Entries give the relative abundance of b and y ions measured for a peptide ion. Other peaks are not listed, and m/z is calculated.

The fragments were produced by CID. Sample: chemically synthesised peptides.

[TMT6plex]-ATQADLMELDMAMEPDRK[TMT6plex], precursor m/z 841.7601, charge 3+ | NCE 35
266.692	265	y2^2
301.207	144	b1
324.206	24	y3^2
372.732	229	y4^2
376.276	397	y1
402.255	12	b2
437.253	12	y5^2
502.773	60	y6^2
530.314	60	b3
532.377	193	y2
538.292	72	y7^2
601.351	108	b4
603.812	999	y8^2
647.404	60	y3
661.326	241	y9^2
716.378	445	b5
717.868	253	y10^2
744.457	265	y4
782.389	132	y11^2
829.462	457	b6
847.909	24	y12^2
873.499	60	y5
904.451	481	y13^2
960.502	217	b7
961.965	241	y14^2
997.483	205	y15^2
1004.540	144	y6
1061.513	144	y16^2
1074.502	169	b17^2
1075.577	96	y7
1089.545	229	b8
1112.036	313	y17^2
1202.629	84	b9
1206.617	108	y8
1317.656	313	b10
1321.644	72	y9
1434.728	24	y10
1448.696	24	b11
1519.733	24	b12
1563.771	36	y11
1650.774	24	b13
1779.816	60	b14
1991.896	60	b16

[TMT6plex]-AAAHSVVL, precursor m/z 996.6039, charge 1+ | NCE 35
301.207	20	b1
372.244	60	b2
443.282	130	b3
554.330	20	y5
580.340	190	b4
625.367	10	y6
667.372	290	b5
696.404	20	y7
766.441	609	b6
865.509	999	b7

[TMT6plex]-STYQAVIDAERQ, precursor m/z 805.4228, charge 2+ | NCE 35
303.178	90	y2
317.202	50	b1
418.250	60	b2
432.220	20	y3
503.257	779	y4
581.313	90	b3
618.284	110	y5
709.372	250	b4
731.368	150	y6
732.388	559	b11^2
780.409	310	b5
830.437	80	y7
879.477	390	b6
901.474	170	y8
992.561	220	b7
1029.532	100	y9
1107.588	999	b8
1178.625	70	b9
1192.596	110	y10
1293.643	120	y11
1307.668	140	b10

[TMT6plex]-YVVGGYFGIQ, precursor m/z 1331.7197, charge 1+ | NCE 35
393.234	30	b1
464.250	30	y4
492.302	120	b2
591.370	190	b3
648.392	100	b4
705.413	130	b5
840.425	170	y8
868.477	400	b6
939.493	20	y9
1015.545	400	b7
1072.567	509	b8
1185.651	999	b9